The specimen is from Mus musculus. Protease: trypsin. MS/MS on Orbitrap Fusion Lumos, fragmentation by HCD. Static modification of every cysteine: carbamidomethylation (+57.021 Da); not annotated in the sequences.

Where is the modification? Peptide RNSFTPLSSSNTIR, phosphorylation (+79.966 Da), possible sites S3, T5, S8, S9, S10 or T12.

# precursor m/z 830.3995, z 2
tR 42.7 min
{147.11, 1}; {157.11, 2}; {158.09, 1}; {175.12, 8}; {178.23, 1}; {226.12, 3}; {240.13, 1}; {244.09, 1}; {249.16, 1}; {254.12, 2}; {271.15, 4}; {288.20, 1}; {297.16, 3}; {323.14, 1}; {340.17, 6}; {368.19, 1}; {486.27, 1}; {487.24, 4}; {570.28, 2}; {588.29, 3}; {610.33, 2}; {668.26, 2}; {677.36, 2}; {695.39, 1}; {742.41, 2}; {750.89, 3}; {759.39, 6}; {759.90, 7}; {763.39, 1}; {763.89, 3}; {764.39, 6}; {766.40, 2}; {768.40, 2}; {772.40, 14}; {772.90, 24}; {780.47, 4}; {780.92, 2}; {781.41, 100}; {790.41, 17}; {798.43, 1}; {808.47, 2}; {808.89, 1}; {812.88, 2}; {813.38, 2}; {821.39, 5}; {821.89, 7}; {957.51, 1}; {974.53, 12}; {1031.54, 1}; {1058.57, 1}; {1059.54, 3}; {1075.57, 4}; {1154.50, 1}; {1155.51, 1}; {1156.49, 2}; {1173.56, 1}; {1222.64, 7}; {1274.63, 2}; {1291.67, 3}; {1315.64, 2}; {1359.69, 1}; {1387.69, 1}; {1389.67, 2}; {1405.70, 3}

The peptide is RNS[+79.9663]FTPLSSSNTIR, with the modification on S3. The modification must be on S3, not on T5, to fit y10 at 1075.57 and y11 at 1222.64. With the modification on S3 there is a fit to y7 at 764.39, y9 at 974.53 and y11 at 1222.64; with it on S8 there is not. What is seen for y7 at 764.39, y9 at 974.53 and y11 at 1222.64 fits S3 and does not fit S9.

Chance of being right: 0.99
Explained peaks: 157.11 = y1-H2O, 158.09 = y1-NH3, 175.12 = y1, 254.12 = b2-NH3, 271.15 = b2, 288.20 = y2, 340.17 = b3-H3PO4, 486.27 = y4-NH3, 487.24 = b4-H3PO4, 588.29 = b5-H3PO4, 668.26 = b5-H2O, 677.36 = y6, 764.39 = y7, 781.41 = precursor-H3PO4²⁺, 798.43 = b7-H3PO4, 821.39 = precursor-H2O²⁺, 821.89 = precursor-H2O²⁺ isotope, 974.53 = y9, 1075.57 = y10, 1173.56 = b11-H3PO4, 1222.64 = y11, 1291.67 = y12-H3PO4, 1387.69 = b13-H3PO4, 1405.70 = y13-H3PO4